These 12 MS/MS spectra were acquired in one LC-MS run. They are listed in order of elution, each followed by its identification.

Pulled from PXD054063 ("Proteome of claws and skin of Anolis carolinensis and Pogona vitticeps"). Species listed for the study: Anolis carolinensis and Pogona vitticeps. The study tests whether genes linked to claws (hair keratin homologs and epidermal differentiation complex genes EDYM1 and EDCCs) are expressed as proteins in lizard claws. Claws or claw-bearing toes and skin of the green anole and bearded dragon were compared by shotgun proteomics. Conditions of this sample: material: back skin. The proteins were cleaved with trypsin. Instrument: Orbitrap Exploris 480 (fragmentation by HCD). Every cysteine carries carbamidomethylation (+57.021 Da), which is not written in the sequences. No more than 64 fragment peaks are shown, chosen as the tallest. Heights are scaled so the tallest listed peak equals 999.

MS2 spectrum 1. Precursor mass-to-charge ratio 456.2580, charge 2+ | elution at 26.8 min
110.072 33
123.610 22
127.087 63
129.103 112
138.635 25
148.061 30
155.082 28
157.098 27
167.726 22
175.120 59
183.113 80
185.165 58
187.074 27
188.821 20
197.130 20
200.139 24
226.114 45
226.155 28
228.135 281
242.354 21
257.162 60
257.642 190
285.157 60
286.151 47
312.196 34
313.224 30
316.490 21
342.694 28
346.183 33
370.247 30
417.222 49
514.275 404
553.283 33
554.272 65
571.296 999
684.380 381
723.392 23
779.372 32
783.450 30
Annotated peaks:
175.120 y1 +R
346.183 y3 +GN
417.222 y4 +A
514.275 y5 +P
257.642 y5²⁺
571.296 y6 +G
286.151 y6²⁺
684.380 y7 +I
342.694 y7²⁺
783.450 y8 +V
228.135 b3 +AGV
554.272 y6-NH3
200.139 a3
127.087 int. GP-CO
129.103 int. GV-CO
155.082 int. GP
157.098 int. GV
Likeliest peptide: AGVIGPAGNR
Probability: 0.99
PTMs: none
Elemental formula: C38H66N14O12
Source protein: Collagen alpha-2(I) chain (COL1A2, A0ABM5GML4)
Location: 395-404

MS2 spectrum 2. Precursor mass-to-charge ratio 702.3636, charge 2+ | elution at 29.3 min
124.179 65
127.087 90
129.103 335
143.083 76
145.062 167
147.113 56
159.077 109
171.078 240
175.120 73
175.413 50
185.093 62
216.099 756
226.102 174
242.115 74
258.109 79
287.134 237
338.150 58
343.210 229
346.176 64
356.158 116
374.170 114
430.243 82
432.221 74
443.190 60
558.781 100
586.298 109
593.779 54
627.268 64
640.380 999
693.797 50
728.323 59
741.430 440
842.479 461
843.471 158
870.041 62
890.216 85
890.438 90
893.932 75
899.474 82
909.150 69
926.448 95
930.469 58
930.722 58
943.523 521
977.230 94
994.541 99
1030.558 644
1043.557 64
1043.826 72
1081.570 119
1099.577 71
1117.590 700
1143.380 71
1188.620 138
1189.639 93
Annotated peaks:
175.120 y1 +R
343.210 y3 +PA
430.243 y4 +S
640.380 y6 +PL
741.430 y7 +T
842.479 y8 +T
943.523 y9 +T
1030.558 y10 +S
1117.590 y11 +S
1188.620 y12 +A
145.062 b2 +SG
216.099 b3 +A
287.134 b4 +A
374.170 b5 +S
1099.577 y11-H2O
586.298 y12-NH3²⁺
356.158 b5-H2O
443.190 b6-H2O
346.176 a5
143.083 int. AA
159.077 int. AS
185.093 int. SP
Likeliest peptide: SGAASSTTTPLSPAR
Probability: 0.99
PTMs: none
Elemental formula: C57H98N18O23
Source protein: Lamin isoform X2 (LMNA, A0A6J0VJJ0)
Location: 14-28

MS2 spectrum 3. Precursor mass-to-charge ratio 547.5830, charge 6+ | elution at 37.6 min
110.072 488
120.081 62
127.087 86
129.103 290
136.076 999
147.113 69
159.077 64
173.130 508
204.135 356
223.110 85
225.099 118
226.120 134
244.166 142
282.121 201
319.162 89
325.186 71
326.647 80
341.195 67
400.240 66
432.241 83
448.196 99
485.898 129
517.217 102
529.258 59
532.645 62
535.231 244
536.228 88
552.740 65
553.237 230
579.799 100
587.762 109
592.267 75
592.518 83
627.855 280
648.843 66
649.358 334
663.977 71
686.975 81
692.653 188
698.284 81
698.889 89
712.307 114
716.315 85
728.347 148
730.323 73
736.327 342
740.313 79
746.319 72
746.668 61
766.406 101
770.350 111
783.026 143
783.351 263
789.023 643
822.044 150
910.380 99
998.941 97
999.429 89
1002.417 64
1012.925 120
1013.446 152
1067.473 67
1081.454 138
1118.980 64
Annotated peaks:
147.113 y1 +K
204.135 y2 +G
341.195 y3 +H
579.799 y9²⁺
728.347 y11²⁺ +CH
485.898 y11³⁺
692.653 y16³⁺
736.327 y17³⁺ +M
789.023 y19³⁺ +GT
822.044 y20³⁺ +V
225.099 b2 +HS
282.121 b3 +G
553.237 b6 +PSS
129.103 y1-H2O
448.196 b5-H2O
535.231 b6-H2O
159.077 int. GT
226.120 int. QP
110.072 imm. H
120.081 imm. F
136.076 imm. Y
Likeliest peptide: HSGPSSYTVGTMSDRFDCHYCRQPLHGK
Probability: 0.90
PTMs: only the fixed ones
Elemental formula: C138H206N44O44S3
Source protein: Four and a half LIM domains protein 1 (FHL1, A0A6J0V5X6)
Location: 6-33

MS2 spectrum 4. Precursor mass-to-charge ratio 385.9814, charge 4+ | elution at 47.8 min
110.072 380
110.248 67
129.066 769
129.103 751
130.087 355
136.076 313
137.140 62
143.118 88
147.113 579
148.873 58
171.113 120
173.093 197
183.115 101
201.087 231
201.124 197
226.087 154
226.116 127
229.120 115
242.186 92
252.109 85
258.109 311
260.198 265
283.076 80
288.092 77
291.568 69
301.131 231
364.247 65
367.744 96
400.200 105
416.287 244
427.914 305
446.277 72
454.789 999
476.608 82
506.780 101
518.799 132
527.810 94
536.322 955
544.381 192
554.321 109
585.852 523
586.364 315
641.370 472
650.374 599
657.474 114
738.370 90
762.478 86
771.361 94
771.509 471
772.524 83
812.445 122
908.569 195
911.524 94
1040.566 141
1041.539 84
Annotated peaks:
147.113 y1 +K
260.198 y2 +I
416.287 y4 +GV
544.381 y5 +K
657.474 y6 +L
771.509 y7 +N
908.569 y8 +H
454.789 y8²⁺
536.322 y9²⁺ +Y
585.852 y10²⁺ +V
650.374 y11²⁺ +E
476.608 y13³⁺ +GA
171.113 b2 +IG
129.103 y1-H2O
130.087 y1-NH3
242.186 y2-H2O
446.277 y8-NH3²⁺
527.810 y9-NH3²⁺
641.370 y11-H2O²⁺
143.118 a2
129.066 int. GA
173.093 int. AE-CO
201.087 int. AE
201.124 int. EV-CO
229.120 int. EV
252.109 int. HN
258.109 int. GAE
301.131 int. YH
400.200 int. VYH
110.072 imm. H
136.076 imm. Y
Likeliest peptide: IGAEVYHNLKGVIK
Probability: 0.90
PTMs: none
Elemental formula: C71H117N19O19
Source protein: Beta-enolase (ENO3, A0ABM5EJR9)
Location: 184-197

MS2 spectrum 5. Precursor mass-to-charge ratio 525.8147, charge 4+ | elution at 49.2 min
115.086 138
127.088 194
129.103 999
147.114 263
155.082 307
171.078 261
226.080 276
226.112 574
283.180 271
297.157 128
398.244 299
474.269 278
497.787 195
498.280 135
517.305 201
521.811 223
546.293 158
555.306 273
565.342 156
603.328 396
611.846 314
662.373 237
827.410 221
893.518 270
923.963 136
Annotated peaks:
147.114 y1 +K
565.342 y4 +RYV
283.180 y4²⁺
893.518 y8
497.787 y9²⁺ +T
555.306 y10²⁺ +D
611.846 y11²⁺ +L
662.373 y12²⁺ +T
474.269 y13³⁺ +P
129.103 y1-H2O
546.293 y10-H2O²⁺
603.328 y11-NH3²⁺
127.088 int. GP-CO
155.082 int. GP
Likeliest peptide: KIKPVGGPTLDTGSALRYVK
Probability: 0.90
PTMs: none
Elemental formula: C95H162N26O27
Source protein: Collagen alpha-3(VI) chain isoform X2 (COL6A3, A0A6J0UD58)
Location: 513-532

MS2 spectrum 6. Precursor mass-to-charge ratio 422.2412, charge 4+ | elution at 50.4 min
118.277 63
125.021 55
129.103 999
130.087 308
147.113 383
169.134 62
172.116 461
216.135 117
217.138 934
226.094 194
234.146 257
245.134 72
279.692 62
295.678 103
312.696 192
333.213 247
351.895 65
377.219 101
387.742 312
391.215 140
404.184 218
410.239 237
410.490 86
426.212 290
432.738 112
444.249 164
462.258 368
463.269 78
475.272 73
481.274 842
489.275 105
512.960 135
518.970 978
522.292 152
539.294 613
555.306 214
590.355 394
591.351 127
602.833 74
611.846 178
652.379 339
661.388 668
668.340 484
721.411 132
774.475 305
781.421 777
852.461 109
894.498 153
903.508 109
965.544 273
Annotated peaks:
147.113 y1 +K
234.146 y2 +S
333.213 y3 +V
462.258 y4 +E
590.355 y5 +K
295.678 y5²⁺
661.388 y6 +A
774.475 y7 +L
387.742 y7²⁺
903.508 y8 +E
410.239 y11³⁺ +PDI
721.411 y13²⁺ +GR
481.274 y13³⁺
518.970 y14³⁺ +L
245.134 b2 +ML
555.306 b5 +GRP
129.103 y1-H2O
130.087 y1-NH3
216.135 y2-H2O
444.249 y4-H2O
217.138 a2
426.212 int. GRPD
Likeliest peptide: MLGRPDIELAKEVSK
Probability: 0.99
PTMs: none
Elemental formula: C73H128N20O23S

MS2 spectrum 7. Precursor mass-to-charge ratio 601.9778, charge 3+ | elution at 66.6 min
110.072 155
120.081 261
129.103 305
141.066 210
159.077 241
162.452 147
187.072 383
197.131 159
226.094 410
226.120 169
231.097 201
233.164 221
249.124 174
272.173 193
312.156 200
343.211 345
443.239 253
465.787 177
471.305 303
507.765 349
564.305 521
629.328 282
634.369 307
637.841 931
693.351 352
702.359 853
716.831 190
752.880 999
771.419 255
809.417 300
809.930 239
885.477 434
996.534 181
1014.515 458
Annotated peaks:
272.173 y2 +PR
343.211 y3 +A
471.305 y4 +K
634.369 y5 +Y
771.419 y6 +H
885.477 y7 +N
443.239 y7²⁺
1014.515 y8 +E
507.765 y8²⁺
564.305 y9²⁺ +I
637.841 y10²⁺ +F
702.359 y11²⁺ +E
752.880 y12²⁺ +T
809.417 y13²⁺ +L
187.072 b2 +AD
629.328 y10-NH3²⁺
693.351 y11-H2O²⁺
159.077 a2
231.097 int. TE
110.072 imm. H
120.081 imm. F
Likeliest peptide: ADLTEFIENHYKAPR
Probability: 0.99
PTMs: none
Elemental formula: C81H122N22O25
Source protein: Cytochrome b-c1 complex subunit 1, mitochondrial (UQCRC1, A0A6J0TZD8)
Location: 216-230

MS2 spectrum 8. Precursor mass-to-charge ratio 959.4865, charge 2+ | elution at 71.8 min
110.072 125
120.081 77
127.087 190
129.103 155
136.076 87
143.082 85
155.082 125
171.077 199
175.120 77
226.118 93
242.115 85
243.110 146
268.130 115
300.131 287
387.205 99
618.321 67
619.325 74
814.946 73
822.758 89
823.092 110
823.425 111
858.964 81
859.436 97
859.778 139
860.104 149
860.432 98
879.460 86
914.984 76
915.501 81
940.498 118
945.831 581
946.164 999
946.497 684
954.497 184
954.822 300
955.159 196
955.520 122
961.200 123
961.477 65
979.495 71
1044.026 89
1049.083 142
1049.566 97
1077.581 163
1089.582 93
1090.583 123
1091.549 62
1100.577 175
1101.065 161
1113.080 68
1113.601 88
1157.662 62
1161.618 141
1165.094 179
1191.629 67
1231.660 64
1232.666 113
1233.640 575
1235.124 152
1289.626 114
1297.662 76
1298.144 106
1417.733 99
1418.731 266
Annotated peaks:
175.120 y1 +R
618.321 y5
1089.582 y10
1231.660 y12 +AA
1417.733 y14 +GE
859.436 y17²⁺ +NSV
1090.583 y10 iso1
Likeliest peptide: AENSVGEAASSALLSVQER
Probability: 0.90
PTMs: none
Elemental formula: C78H132N24O32
Source protein: Titin (TTN, A0ABM5EUM0)
Location: 9228-9246

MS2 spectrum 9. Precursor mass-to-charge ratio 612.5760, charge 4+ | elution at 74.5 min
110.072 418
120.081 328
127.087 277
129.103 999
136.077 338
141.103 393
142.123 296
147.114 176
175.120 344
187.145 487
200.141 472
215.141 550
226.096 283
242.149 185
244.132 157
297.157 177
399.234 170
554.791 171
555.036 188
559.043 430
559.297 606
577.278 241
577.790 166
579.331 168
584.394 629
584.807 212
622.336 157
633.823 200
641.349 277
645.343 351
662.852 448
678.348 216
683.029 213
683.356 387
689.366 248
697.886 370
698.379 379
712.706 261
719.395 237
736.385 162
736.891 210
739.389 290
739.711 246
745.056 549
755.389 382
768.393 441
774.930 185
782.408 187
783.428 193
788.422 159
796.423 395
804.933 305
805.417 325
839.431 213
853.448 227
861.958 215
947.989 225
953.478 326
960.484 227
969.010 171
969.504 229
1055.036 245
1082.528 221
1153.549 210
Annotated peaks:
175.120 y1 +R
645.343 y5
782.408 y6 +H
839.431 y7 +G
953.478 y8 +N
1082.528 y9 +E
1153.549 y10 +A
577.278 y10²⁺
633.823 y11²⁺ +L
755.389 y13²⁺ +DK
969.010 y17²⁺
712.706 y19³⁺ +AQ
745.056 y20³⁺ +P
559.043 y20⁴⁺
215.141 b2 +LT
804.933 b15²⁺
689.366 y12-NH3²⁺
960.484 y17-NH3²⁺
739.389 b14-NH3²⁺
796.423 b15-NH3²⁺
187.145 a2
297.157 int. PAQ
110.072 imm. H
559.297 y20⁴⁺ iso1
969.504 y17²⁺ iso1
Likeliest peptide: LTPAQNTLVDKLAENGHNVWAR
Probability: 0.99
PTMs: none
Elemental formula: C107H171N33O33

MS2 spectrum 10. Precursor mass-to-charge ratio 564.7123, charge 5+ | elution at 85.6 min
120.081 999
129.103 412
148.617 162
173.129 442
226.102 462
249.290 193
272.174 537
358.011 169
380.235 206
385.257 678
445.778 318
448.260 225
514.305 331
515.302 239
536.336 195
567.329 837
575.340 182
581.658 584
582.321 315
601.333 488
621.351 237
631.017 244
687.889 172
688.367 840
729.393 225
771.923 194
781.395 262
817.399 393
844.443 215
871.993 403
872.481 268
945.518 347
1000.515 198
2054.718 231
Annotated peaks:
272.174 y2 +PR
385.257 y3 +L
514.305 y4 +E
601.333 y5 +S
688.367 y6 +S
817.399 y7 +E
445.778 b8²⁺
567.329 b10²⁺ +QD
871.993 b15²⁺
581.658 b15³⁺
945.518 b16²⁺ +F
729.393 y12-NH3²⁺
380.235 b7-H2O²⁺
173.129 a2
120.081 imm. F
Likeliest peptide: TVKHPTLLQDPDLRQFLESSELPR
Probability: 0.90
PTMs: none
Elemental formula: C125H203N35O39
Source protein: Sorting nexin-2 (SNX2, A0A6J0TJ79)
Location: 246-269

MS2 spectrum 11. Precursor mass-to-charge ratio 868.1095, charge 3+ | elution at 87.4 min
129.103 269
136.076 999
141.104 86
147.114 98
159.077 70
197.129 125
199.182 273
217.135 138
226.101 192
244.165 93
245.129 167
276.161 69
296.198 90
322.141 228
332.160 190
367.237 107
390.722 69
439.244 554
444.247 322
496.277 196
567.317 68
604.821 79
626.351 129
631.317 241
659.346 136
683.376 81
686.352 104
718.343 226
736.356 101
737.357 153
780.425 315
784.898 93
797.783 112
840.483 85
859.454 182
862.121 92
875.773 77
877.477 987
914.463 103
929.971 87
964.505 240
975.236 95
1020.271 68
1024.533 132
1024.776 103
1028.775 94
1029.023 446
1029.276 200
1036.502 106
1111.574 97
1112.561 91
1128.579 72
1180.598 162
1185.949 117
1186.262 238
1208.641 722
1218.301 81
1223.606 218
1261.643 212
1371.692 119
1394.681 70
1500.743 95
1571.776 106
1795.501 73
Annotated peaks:
147.114 y1 +K
244.165 y2 +P
626.351 y6
683.376 y7 +G
780.425 y8 +P
390.722 y8²⁺
877.477 y9 +P
439.244 y9²⁺
964.505 y10 +S
1111.574 y11 +F
1208.641 y12 +P
604.821 y12²⁺
1371.692 y13 +Y
686.352 y13²⁺
1500.743 y14 +E
1571.776 y15 +A
159.077 b2 +SA
322.141 b3 +Y
736.356 b7
1394.681 b13
129.103 y1-H2O
859.454 y9-H2O
718.343 b7-H2O
914.463 b9-H2O
197.129 int. PV
217.135 int. PF-CO
245.129 int. PF
296.198 int. PVV
332.160 int. PFS
367.237 int. APVV
496.277 int. PVVAE
659.346 int. PVVAEY
136.076 imm. Y
Likeliest peptide: SAYIETAPVVAEYPFSPPGPPSTPK
Probability: 0.99
PTMs: none
Elemental formula: C122H180N26O37
Source protein: Titin (TTN, A0ABM5EUM0)
Location: 27643-27667

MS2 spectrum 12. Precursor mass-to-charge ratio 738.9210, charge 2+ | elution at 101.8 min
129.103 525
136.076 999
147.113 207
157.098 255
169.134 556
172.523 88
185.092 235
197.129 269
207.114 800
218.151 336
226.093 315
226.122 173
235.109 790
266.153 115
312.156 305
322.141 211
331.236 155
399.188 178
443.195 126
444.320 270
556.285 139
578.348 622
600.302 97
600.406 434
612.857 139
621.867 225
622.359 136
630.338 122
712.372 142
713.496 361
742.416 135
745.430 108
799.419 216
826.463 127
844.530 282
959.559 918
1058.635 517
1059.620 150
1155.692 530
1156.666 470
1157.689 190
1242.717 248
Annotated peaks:
147.113 y1 +K
218.151 y2 +A
331.236 y3 +L
444.320 y4 +L
600.406 y6 +GV
713.496 y7 +L
844.530 y8 +M
959.559 y9 +D
1058.635 y10 +V
1155.692 y11 +P
578.348 y11²⁺
1242.717 y12 +S
621.867 y12²⁺
235.109 b2 +YA
322.141 b3 +S
129.103 y1-H2O
612.857 y12-H2O²⁺
207.114 a2
157.098 int. GV
169.134 int. PV-CO
185.092 int. SP
197.129 int. PV
312.156 int. PVD
399.188 int. SPVD
443.195 int. PVDM
556.285 int. PVDML
136.076 imm. Y
Likeliest peptide: YASPVDMLGVLLAK
Probability: 0.90
PTMs: none
Elemental formula: C68H113N15O19S
Source protein: Nebulin isoform X1 (NEB, A0ABM5F1Q5)
Location: 2596-2609